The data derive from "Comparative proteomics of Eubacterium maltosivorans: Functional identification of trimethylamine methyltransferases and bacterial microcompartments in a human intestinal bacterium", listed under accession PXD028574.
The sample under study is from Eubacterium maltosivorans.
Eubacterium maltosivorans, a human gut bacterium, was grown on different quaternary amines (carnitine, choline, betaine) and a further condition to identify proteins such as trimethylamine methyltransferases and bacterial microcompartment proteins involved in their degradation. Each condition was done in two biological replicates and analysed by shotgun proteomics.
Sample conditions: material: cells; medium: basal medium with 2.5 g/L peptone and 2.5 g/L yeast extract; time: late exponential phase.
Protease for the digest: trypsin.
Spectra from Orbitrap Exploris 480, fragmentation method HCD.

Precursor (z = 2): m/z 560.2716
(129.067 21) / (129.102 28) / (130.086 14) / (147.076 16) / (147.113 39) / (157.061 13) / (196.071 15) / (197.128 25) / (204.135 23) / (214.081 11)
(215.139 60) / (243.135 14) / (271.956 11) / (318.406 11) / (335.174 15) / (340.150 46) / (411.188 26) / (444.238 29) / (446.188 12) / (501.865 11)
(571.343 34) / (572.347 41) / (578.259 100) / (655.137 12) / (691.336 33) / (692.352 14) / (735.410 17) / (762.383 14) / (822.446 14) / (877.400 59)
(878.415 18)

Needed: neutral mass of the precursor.
With 1.00728 as the proton mass, (m/z − 1.00728) × 2 = 1118.529 Da.

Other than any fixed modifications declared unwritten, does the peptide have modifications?
No, there is none to report.

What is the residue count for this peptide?
The peptide is 11 residues long.

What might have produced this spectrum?
EIDALGGEMGK, firm, 99%

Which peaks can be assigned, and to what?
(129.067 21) [?] / (129.102 28) [y1-H2O] / (130.086 14) [y1-NH3] / (147.076 16) [?] / (147.113 39) [y1] / (157.061 13) [?] / (196.071 15) [?] / (197.128 25) [?] / (204.135 23) [y2] / (214.081 11) [?]
(215.139 60) [a2] / (243.135 14) [b2] / (271.956 11) [?] / (318.406 11) [?] / (335.174 15) [y3] / (340.150 46) [b3-H2O] / (411.188 26) [b4-H2O] / (444.238 29) [?] / (446.188 12) [?] / (501.865 11) [?]
(571.343 34) [?] / (572.347 41) [?] / (578.259 100) [y6] / (655.137 12) [?] / (691.336 33) [y7] / (692.352 14) [?] / (735.410 17) [?] / (762.383 14) [y8] / (822.446 14) [?] / (877.400 59) [y9]
(878.415 18) [?]

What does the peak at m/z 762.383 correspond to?
Assignment for m/z 762.383: y8, i.e. the last 8 residues (ALGGEMGK), charge 1+.

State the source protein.
tRNA uridine 5-carboxymethylaminomethyl modification enzyme MnmG (mnmG, A0A4P9CBN3), residues 63 to 73.

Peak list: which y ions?
y1, y2, y3, y6, y7, y8 and y9.

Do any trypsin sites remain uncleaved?
Zero missed sites.